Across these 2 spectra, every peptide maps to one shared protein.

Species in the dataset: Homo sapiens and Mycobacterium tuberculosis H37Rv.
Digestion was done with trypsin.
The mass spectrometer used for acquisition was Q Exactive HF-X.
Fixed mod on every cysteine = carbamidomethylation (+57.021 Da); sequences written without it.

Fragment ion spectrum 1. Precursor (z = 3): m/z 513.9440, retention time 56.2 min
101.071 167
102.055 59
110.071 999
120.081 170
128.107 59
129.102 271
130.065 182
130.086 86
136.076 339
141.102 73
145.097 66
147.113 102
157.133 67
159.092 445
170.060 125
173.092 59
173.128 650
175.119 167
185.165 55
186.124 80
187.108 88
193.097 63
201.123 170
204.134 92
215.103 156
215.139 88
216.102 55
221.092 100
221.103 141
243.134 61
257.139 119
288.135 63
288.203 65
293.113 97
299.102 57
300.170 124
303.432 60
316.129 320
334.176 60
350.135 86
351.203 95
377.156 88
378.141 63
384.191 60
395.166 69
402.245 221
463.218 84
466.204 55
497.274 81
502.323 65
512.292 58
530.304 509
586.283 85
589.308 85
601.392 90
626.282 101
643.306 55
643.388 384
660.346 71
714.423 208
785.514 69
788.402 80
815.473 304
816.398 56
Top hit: LGYEYVTALQNLR (prob. 99%)
Assignments: immonium Q at 101.071, immonium E at 102.055, immonium Y at 136.076, y1 at 175.119, y4-NH3^2 at 257.139, y2 at 288.203, b3 at 334.176, int. GYE at 350.135, y3 at 402.245, b4 at 463.218, y4-H2O at 512.292, y4 at 530.304, b5 at 626.282, y5 at 643.388, y6 at 714.423, y7 at 815.473

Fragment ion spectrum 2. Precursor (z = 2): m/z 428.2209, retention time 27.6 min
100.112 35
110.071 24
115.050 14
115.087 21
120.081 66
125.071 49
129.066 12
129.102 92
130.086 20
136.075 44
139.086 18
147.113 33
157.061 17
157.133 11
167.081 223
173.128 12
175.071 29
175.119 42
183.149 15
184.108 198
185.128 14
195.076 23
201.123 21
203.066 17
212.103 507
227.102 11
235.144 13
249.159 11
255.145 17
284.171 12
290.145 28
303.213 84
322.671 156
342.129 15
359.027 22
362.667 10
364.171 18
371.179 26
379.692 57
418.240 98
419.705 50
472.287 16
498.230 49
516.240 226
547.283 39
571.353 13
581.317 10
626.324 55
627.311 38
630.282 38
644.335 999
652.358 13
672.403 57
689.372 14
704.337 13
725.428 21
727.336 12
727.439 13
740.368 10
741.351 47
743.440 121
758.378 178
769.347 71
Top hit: PNPEDRK (prob. 99%)
Assignments: y1-H2O at 129.102, y1-NH3 at 130.086, y1 at 147.113, a2 at 184.108, b2-NH3 at 195.076, b2 at 212.103, int. PE at 227.102, y2 at 303.213, y5^2 at 322.671, int. PED at 342.129, y6-NH3^2 at 371.179, y6^2 at 379.692, y3 at 418.240, parent-NH3^2 at 419.705, int. PEDR at 498.230, y4 at 547.283, y5-H2O at 626.324, y5-NH3 at 627.311, y5 at 644.335, y6-H2O at 740.368, y6-NH3 at 741.351, y6 at 758.378

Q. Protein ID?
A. Serotransferrin (TF, Q29443, Bos taurus).

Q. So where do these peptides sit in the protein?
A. PNPEDRK (238-244), LGYEYVTALQNLR (338-350).

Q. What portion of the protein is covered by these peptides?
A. 3%, that is 20 of 704 residues.